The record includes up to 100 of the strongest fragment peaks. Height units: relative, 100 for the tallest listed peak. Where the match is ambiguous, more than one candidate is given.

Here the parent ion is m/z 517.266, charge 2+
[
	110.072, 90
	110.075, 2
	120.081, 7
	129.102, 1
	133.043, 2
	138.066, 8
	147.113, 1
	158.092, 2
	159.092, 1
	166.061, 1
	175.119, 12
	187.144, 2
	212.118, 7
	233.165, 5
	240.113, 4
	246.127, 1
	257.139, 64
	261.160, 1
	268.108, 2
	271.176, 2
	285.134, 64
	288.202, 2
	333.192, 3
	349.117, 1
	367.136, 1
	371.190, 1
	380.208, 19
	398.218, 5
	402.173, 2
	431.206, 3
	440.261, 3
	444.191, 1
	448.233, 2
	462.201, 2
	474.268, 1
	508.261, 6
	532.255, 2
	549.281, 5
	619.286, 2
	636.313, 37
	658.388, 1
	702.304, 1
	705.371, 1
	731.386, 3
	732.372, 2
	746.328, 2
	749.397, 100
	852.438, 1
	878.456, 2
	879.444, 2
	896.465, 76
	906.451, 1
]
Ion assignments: 110.072 (Imm-H), 120.081 (Imm-F), 133.043 (Imm-C(cam)), 158.092 (y1-NH3), 175.119 (y1), 233.165 (internal FI-CO), 257.139 (a2), 261.160 (internal FI), 271.176 (y2-NH3), 285.134 (b2), 288.202 (y2), 349.117 (internal STC(+57.02)), 380.208 (b3-H2O), 398.218 (b3), 431.206 (y3-NH3), 448.233 (y3), 462.201 (internal ISTC(+57.02)), 508.261 (precursor-H2O²⁺), 532.255 (y4-NH3), 549.281 (y4), 619.286 (y5-NH3), 636.313 (y5), 731.386 (y6-H2O), 732.372 (y6-NH3), 746.328 (b6), 749.397 (y6), 878.456 (y7-H2O), 879.444 (y7-NH3), 896.465 (y7)
Likeliest peptide: HFISTC(+57.02)IR
Est. probability: 0.99
Species: Phaffia rhodozyma
Observed mass: 1032.517 Da
Residues whose order the peaks leave open: none

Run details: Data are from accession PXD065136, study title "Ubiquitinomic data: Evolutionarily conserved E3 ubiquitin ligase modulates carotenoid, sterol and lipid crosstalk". Taxon: Phaffia rhodozyma. Experimental condition: strain: CBS 6938; material: cells; time: 12 h culture; extract: K-ε-GG ubiquitin remnant peptide enrichment. The peptides result from digestion with trypsin. Which instrument and fragmentation? Q Exactive HF-X and HCD.